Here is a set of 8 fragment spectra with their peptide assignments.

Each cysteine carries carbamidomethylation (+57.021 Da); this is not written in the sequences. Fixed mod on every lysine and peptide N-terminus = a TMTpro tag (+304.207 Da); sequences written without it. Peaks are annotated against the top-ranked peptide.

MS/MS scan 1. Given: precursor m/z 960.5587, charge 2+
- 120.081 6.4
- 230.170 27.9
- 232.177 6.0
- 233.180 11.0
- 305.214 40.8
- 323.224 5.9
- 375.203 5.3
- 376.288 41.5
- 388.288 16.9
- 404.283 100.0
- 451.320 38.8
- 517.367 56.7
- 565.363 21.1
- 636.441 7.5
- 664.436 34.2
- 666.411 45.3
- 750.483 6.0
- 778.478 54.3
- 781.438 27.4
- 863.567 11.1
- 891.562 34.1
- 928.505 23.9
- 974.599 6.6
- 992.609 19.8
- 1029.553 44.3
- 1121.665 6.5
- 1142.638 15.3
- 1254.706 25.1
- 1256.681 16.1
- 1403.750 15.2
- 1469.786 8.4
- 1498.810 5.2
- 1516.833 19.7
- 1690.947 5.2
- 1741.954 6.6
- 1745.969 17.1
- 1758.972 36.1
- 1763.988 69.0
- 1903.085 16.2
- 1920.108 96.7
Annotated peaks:
y_1 +K: 451.320
y_2 +N: 565.363
y_3 +T: 666.411
y_4 +D: 781.438
y_5 +F: 928.505
y_6 +T: 1029.553
y_7 +I: 1142.638
y_8 +N: 1256.681
y_9 +F: 1403.750
y_10 +L: 1516.833
b_1 +V: 404.283
b_2 +L: 517.367
b_3 +F: 664.436
b_4 +N: 778.478
b_5 +I: 891.562
b_6 +T: 992.609
b_8 +FD: 1254.706
b_10 +TN: 1469.786
y_10-H2O: 1498.810
b_6-H2O: 974.599
b_7-H2O: 1121.665
a_1: 376.288
a_3: 636.441
a_4: 750.483
a_5: 863.567
precursor: 1920.108
int. LFN: 375.203
imm. F: 120.081
cleaved tag: 305.214
Top hit: VLFNITFDTNK
Estimated confidence: 99%
Other possibilities: none close
Precursor mass error: +0.8 ppm | From protein: Synembryn (RIC8A, A0A9F5MRS4) | Protein positions: 234-244

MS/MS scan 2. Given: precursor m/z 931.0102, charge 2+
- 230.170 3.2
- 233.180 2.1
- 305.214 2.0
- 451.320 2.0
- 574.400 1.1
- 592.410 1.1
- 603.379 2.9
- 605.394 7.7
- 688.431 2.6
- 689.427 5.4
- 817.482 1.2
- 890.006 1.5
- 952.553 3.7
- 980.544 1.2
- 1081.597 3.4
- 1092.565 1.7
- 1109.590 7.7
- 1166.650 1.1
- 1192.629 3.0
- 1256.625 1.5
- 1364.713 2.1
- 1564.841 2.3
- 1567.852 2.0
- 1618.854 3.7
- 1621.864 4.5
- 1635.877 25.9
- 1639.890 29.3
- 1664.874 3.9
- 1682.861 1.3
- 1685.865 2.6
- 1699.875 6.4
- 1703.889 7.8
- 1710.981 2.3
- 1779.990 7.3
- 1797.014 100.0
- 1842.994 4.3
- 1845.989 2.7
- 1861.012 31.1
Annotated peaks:
y_1 +K: 451.320
y_3 +PG: 605.394
b_2 +LR: 574.400
b_3 +D: 689.427
b_4 +Q: 817.482
b_5 +Y: 980.544
b_6 +E: 1109.590
b_7 +M[Oxidation]: 1256.625
y_4-CH4SO: 688.431
b_6-NH3: 1092.565
b_7-CH4SO: 1192.629
a_5: 952.553
a_6: 1081.597
precursor: 1861.012
cleaved tag: 305.214
Top hit: LRDQYEM[Oxidation]PGK
Estimated confidence: 90%
Other possibilities: none close
Precursor mass error: -0.1 ppm | From protein: Titin (TTN, A0A9F5I8Y1) | Protein positions: 31300-31309

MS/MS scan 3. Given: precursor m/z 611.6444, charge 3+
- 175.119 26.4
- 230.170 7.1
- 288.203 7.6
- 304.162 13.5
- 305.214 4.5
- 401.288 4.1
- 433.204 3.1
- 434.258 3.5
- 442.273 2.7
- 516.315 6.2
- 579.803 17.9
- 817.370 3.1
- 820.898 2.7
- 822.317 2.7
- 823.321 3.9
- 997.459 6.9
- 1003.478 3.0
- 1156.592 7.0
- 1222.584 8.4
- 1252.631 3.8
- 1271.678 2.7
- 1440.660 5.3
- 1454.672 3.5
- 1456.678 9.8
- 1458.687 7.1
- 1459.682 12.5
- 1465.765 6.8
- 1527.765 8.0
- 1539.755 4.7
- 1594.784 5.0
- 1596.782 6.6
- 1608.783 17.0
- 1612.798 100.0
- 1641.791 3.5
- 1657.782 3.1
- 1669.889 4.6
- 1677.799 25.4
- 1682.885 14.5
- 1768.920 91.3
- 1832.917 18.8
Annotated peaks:
y_1 +R: 175.119
y_2 +E: 304.162
y_3 +E: 433.204
y_7: 1252.631
b_1 +E: 434.258
b_5: 1271.678
b_7-CH4SO: 1465.765
b_8-NH3: 1641.791
b_8-H2O^2: 820.898
precursor: 1832.917
cleaved tag: 305.214
Top hit: EM[Oxidation]EKEEEER
Estimated confidence: 90%
Other possibilities: none close
Precursor mass error: -0.3 ppm | From protein: Troponin I, cardiac muscle (TNNI3, A0A9F2WJI2) | Protein positions: 93-101

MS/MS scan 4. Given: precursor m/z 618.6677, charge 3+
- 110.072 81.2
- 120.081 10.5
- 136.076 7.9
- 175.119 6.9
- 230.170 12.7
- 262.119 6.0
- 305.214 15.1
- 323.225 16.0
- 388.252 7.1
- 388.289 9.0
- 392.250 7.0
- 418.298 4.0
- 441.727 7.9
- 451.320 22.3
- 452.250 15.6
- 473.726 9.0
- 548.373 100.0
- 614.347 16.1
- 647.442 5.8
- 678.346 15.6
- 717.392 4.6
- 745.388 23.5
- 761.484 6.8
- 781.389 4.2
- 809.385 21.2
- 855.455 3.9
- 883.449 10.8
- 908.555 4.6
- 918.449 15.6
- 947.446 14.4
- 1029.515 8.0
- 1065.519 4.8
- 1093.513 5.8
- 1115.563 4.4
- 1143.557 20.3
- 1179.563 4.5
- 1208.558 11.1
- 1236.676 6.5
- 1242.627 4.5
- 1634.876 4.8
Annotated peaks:
y_1 +K: 451.320
y_2 +P: 548.373
y_3 +V: 647.442
y_4 +N: 761.484
y_5 +F: 908.555
b_1 +M[Oxidation]: 452.250
b_3 +PE: 678.346
b_4 +M: 809.385
b_5^2 +H: 473.726
b_6 +F: 1093.513
b_3-CH4SO: 614.347
b_4-CH4SO: 745.388
b_6-CH4SO: 1029.515
b_7-CH4SO: 1143.557
b_8-CH4SO: 1242.627
a_4: 781.389
a_6: 1065.519
int. FN: 262.119
imm. H: 110.072
imm. F: 120.081
cleaved tag: 305.214
Top hit: M[Oxidation]PEMHFNVPK
Estimated confidence: 99%
Other possibilities: none close
Precursor mass error: -0.7 ppm | From protein: LOW QUALITY PROTEIN: neuroblast differentiation-associated protein AHNAK-like (LOC103063636, A0A9F5N5L0)

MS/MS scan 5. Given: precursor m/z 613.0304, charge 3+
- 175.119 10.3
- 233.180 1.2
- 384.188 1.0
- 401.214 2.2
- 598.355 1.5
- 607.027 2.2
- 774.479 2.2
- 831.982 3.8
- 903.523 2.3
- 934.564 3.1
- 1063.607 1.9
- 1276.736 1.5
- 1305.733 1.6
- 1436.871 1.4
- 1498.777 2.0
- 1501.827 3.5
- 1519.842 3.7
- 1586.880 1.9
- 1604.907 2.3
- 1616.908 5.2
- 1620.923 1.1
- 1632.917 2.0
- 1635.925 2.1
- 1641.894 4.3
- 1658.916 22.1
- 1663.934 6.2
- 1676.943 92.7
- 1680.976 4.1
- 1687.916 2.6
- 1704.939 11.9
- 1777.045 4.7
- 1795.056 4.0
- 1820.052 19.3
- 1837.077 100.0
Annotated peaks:
y_1 +R: 175.119
y_3 +PE: 401.214
y_5 +TK: 934.564
y_6 +E: 1063.607
y_8 +LE: 1305.733
b_4: 774.479
b_5 +E: 903.523
b_7 +TK: 1436.871
b_9^2 +PE: 831.982
y_3-NH3: 384.188
precursor-H2O^3: 607.027
precursor: 1837.077
Top hit: ARLEETKPER
Estimated confidence: 90%
Other possibilities: none close
Precursor mass error: -1.1 ppm | From protein: Translationally-controlled tumor protein homolog (TPT1, A0A9F2R4W8) | Protein positions: 89-98

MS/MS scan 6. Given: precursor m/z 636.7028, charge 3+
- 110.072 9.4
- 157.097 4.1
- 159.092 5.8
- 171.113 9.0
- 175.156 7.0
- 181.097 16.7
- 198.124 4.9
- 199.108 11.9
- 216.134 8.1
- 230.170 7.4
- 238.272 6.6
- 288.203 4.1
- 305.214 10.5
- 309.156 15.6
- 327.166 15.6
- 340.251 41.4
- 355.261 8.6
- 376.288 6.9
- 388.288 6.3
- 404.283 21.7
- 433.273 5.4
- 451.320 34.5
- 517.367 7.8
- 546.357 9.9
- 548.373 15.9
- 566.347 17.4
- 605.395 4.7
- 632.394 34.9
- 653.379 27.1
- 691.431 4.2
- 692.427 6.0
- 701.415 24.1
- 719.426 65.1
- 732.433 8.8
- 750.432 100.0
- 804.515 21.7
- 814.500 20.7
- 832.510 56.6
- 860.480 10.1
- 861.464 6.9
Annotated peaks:
y_1 +K: 451.320
y_2 +D: 566.347
y_3 +S: 653.379
y_4 +P: 750.432
b_1 +V: 404.283
b_2 +L: 517.367
b_3 +D: 632.394
b_4 +S: 719.426
b_5 +L: 832.510
y_5-H2O: 860.480
y_5-NH3: 861.464
b_4-H2O: 701.415
b_5-H2O: 814.500
a_1: 376.288
a_4: 691.431
a_5: 804.515
int. PT-CO: 171.113
int. PT-H2O: 181.097
int. PT: 199.108
int. PTQ-H2O: 309.156
int. PTQ: 327.166
cleaved tag: 305.214
Top hit: VLDSLPTQPSDK
Estimated confidence: 99%
Other possibilities: none close
Precursor mass error: +0.3 ppm | From protein: LOW QUALITY PROTEIN: coiled-coil domain-containing protein 141 (CCDC141, A0A9F2N2T5) | Protein positions: 967-978

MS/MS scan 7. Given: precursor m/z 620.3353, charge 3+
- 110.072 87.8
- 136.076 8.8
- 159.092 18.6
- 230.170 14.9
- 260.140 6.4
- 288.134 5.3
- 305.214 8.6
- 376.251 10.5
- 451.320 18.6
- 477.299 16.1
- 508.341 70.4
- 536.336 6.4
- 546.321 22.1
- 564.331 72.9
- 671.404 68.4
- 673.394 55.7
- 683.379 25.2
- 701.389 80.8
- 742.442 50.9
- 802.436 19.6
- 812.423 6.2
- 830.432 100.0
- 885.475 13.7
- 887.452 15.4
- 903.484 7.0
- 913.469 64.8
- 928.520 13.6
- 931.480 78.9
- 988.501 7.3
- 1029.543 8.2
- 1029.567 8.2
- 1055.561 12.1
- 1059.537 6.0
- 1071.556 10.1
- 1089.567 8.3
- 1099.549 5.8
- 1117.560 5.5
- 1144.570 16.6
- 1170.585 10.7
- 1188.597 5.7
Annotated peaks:
y_1 +K: 451.320
y_2 +G: 508.341
y_3 +Y: 671.404
y_4 +A: 742.442
y_5 +W: 928.520
y_6 +T: 1029.567
b_1 +A: 376.251
b_2 +T: 477.299
b_3 +S: 564.331
b_4 +H: 701.389
b_5 +E: 830.432
b_6 +T: 931.480
b_7 +W: 1117.560
b_8 +A: 1188.597
b_3-H2O: 546.321
b_4-H2O: 683.379
b_5-H2O: 812.423
b_6-H2O: 913.469
b_7-H2O: 1099.549
b_8-H2O: 1170.585
a_3: 536.336
a_4: 673.394
a_5: 802.436
a_6: 903.484
a_7: 1089.567
int. TW-CO: 260.140
int. TW: 288.134
imm. H: 110.072
imm. Y: 136.076
imm. W: 159.092
cleaved tag: 305.214
Top hit: ATSHETWAYGK
Estimated confidence: 99%
Other possibilities: none close
Precursor mass error: -1.6 ppm | From protein: Alpha-actinin-2 (LOC103049266, A0A9F2WJN7) | Protein positions: 338-348

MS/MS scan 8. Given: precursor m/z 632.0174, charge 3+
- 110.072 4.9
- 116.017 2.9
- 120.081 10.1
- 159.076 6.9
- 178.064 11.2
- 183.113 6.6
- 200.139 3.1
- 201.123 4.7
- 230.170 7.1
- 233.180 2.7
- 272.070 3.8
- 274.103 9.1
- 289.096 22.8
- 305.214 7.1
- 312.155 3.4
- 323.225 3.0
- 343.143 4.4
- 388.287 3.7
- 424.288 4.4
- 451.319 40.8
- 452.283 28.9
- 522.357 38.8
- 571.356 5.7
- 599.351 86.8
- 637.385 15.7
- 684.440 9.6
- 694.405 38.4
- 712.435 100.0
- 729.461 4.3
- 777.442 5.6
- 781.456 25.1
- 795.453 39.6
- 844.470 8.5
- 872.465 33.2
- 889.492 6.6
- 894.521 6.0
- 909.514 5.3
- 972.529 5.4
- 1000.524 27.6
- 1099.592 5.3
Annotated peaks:
y_1 +K: 451.319
y_2 +A: 522.357
y_3 +D: 637.385
y_4 +G: 694.405
y_5 +T: 795.453
y_6 +V: 894.521
b_1 +F: 452.283
b_2 +F: 599.351
b_3 +L: 712.435
b_4 +C: 872.465
b_5 +Q: 1000.524
b_6 +V: 1099.592
y_5-H2O: 777.442
a_1: 424.288
a_2: 571.356
a_3: 684.440
a_4: 844.470
a_5: 972.529
int. TG: 159.076
int. VT-H2O: 183.113
int. VT: 201.123
int. TGD: 274.103
int. CQ: 289.096
imm. F: 120.081
cleaved tag: 305.214
Top hit: FFLCQVTGDAK
Estimated confidence: 99%
Other possibilities: none close
Precursor mass error: -0.6 ppm | From protein: Neural cell adhesion molecule 1 (NCAM1, A0A9F5MQT0) | Protein positions: 36-46

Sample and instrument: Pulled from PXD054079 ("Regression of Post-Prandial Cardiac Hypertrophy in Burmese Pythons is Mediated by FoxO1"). The sample was sourced from Python bivittatus. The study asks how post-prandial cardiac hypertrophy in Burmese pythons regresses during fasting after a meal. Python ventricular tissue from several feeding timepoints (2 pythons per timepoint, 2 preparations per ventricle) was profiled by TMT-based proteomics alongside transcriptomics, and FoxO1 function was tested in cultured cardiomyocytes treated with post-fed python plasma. The enzyme used for digestion was trypsin. Spectra were acquired on Q Exactive HF-X. These are deconvoluted peaks, so an ion of higher charge, the precursor included, can appear at its 1+ m/z.